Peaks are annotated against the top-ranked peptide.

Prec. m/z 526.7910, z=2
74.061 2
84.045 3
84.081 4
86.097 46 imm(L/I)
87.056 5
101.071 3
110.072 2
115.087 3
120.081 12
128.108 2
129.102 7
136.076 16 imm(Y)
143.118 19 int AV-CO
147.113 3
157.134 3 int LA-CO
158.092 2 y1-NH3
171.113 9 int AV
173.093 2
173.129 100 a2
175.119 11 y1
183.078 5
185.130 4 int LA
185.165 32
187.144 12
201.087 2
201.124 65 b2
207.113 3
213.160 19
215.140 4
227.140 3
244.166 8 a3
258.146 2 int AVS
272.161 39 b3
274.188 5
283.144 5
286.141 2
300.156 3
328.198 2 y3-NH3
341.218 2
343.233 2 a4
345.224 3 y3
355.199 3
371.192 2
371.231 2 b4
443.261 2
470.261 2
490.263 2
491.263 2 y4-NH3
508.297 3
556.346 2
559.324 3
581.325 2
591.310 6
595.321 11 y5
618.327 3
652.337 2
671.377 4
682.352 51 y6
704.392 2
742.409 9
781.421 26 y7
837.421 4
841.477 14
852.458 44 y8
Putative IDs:
  SLAVSSYGIR (almost certain, 99%)
Calculated monoisotopic mass: 1051.5662 Da
Error: +1.2 ppm
Backbone bonds with an ion: 6 of 9
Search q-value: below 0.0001
From protein: Ppx/GppA phosphatase (Pden_1303, A1B1L4)
Residues: 303-312
Further peaks fit a co-eluting peptide: VIVADLAQPK [z=2] - 147.113: y1, 213.160: b2, 443.261: y4, 556.346: y5, 671.377: y6, 742.409: y7, 841.477: y8

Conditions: Sample from Paracoccus denitrificans PD1222. Experimental condition: strain: PD1222; material: cells; time: mid-exponential phase; extract: SDS lysate, tryptic peptides (SP3). Proteolytic enzyme: trypsin. The mass spectrometer used for acquisition was Q Exactive.